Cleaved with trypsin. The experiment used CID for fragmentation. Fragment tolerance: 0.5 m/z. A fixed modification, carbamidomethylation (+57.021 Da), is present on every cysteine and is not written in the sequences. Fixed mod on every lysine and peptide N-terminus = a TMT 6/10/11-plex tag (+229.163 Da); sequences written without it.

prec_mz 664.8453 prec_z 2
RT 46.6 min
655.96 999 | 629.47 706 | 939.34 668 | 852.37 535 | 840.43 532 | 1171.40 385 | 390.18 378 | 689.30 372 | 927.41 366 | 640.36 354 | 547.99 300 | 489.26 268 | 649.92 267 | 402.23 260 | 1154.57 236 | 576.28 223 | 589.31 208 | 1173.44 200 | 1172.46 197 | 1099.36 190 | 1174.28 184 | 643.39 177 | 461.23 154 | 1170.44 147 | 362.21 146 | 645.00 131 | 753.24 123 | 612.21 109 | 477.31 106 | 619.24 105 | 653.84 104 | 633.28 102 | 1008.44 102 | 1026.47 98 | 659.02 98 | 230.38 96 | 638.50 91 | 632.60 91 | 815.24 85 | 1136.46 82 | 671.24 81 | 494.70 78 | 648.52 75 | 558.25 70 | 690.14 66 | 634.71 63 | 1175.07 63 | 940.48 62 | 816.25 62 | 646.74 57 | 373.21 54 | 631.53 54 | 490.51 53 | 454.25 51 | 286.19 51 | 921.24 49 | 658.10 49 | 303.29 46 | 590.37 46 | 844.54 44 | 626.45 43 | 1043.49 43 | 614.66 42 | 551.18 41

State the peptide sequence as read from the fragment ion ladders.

The precursor ion (m/z 664.8453, charge 2+) has a neutral mass of 1327.676 Da.

y fragments, read from the C-terminus, starting with one water and one proton (19.018):
y2 303.29: +284.27 = tentatively F + H, or H + M(+15.99), or Q + R, order unknown
y4 477.31: +174.02 = maybe S + S
y5 640.36: +163.05 = Y
y6 753.24: +112.88 = L/I
y7 840.43: +87.19 = S
y8 939.34: +98.91 = V
From the final y ion to the full peptide (MH+): 389.34 = C(+57.02) with the terminal +229.16

b ions in order from the N-terminus, measured from a proton (1.007):
b2 489.26: +488.25 = tentatively C(+57.02) + V, or M + Q, after taking off the terminal +229.16, order unknown
b3 576.28: +87.02 = S
b4 689.30: +113.02 = L/I
b5 852.37: +163.07 = Y
b7 1026.47: +174.10 = maybe S + S
b8 1154.57: +128.10 = Q
From the end of the b ladder to the whole peptide (MH+, less water): 156.10 = R

Sequence with mass gaps: CVSLY[gap 174.10]QR. Leu and Ile weigh the same, so both are written L.

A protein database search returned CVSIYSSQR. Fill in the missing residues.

- SS: calculated 174.064, observed 174.10
Its calculated mass is 1327.676 Da, and the precursor gives 1327.676.

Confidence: 0.99
Marked peaks: [(286.19, "y2-NH3"), (303.29, "y2"), (362.21, "a1"), (373.21, "y3-NH3"), (390.18, "y3 or b1"), (461.23, "a2"), (477.31, "y4"), (489.26, "b2"), (558.25, "b3-H2O"), (576.28, "b3"), (640.36, "y5"), (655.96, "precursor-H2O++"), (689.30, "b4"), (690.14, "b4 iso1"), (753.24, "y6"), (840.43, "y7"), (852.37, "b5"), (939.34, "y8"), (940.48, "y8 iso1"), (1008.44, "b7-H2O"), (1026.47, "b7"), (1136.46, "b8-H2O"), (1154.57, "b8")]